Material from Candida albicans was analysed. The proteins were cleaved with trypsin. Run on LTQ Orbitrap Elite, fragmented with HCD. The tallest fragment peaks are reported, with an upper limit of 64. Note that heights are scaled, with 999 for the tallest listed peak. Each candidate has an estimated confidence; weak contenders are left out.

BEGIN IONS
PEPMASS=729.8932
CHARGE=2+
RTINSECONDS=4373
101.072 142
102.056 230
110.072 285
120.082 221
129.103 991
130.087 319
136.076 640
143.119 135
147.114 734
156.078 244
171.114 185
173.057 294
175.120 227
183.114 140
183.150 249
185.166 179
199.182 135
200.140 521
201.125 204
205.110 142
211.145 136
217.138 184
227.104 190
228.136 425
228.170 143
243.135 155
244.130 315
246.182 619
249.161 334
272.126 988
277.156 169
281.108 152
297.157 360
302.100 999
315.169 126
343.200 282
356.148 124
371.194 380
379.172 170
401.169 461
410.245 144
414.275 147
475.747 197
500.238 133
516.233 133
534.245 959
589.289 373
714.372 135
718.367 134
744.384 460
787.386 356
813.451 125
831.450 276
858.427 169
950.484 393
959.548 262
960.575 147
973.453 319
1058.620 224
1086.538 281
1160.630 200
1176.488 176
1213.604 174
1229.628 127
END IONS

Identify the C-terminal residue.
Lysine [K].

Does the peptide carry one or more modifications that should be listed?
The answer is no.

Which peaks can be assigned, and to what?
| m/z | ion |
|---|---|
| 147.114 | y_1 +K |
| 246.182 | y_2 +V |
| 718.367 | y_6 |
| 831.450 | y_7 +I |
| 959.548 | y_8 +K |
| 1058.620 | y_9 +V |
| 173.057 | b_2 +DG |
| 302.100 | b_3 +E |
| 401.169 | b_4 +V |
| 500.238 | b_5 +V |
| 1213.604 | b_11 |
| 129.103 | y_1-H2O |
| 130.087 | y_1-NH3 |
| 228.170 | y_2-H2O |
| 343.200 | y_3-H2O |
| 102.056 | imm E |

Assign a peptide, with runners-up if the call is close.
DGEVVKIEVEDVK [firm, 99%]
Likely also present: NLSLIEPTPEESK, charge 2, m/z 728.88; its peaks: b_2 228.136, b_3 315.169, y_5 589.289, y_7 787.386, y_11 1229.628